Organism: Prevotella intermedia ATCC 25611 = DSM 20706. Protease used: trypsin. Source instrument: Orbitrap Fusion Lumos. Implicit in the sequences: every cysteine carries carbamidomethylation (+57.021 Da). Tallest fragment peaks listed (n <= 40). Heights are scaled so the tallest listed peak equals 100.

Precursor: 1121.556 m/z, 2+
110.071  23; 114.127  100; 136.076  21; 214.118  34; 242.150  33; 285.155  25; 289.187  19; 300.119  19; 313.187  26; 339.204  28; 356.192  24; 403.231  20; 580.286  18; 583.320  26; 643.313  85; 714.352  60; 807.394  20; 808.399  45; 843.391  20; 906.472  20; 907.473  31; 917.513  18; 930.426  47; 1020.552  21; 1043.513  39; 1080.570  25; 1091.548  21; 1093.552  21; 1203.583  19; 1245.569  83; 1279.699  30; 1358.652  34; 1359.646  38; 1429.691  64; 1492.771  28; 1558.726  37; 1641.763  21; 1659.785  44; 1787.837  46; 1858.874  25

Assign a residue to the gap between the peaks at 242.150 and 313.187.
A gap of 71.037 fits alanine (A), residue mass 71.037.

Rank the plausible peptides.
#1 VAAAAAGATEALSDLSEAPNRQE (confidence 90%)

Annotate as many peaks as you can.
643.313 (y5), 714.352 (y6), 843.391 (y7), 930.426 (y8), 1043.513 (y9), 1245.569 (y11), 1358.652 (y12), 1429.691 (y13), 1558.726 (y14), 1659.785 (y15), 1787.837 (y17), 1858.874 (y18), 242.150 (b3), 313.187 (b4), 583.320 (b8), 1641.763 (y15-18), 214.118 (int(AAA)), 285.155 (int(AAAA)), 1359.646 (y12 13C)

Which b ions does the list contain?
b3, b4 and b8.

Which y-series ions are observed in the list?
y5, y6, y7, y8, y9, y11, y12, y13, y14, y15, y17 and y18.

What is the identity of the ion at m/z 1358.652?
Peak m/z 1358.652 -> y12: the last 12 residues (LSDLSEAPNRQE), charge 1+.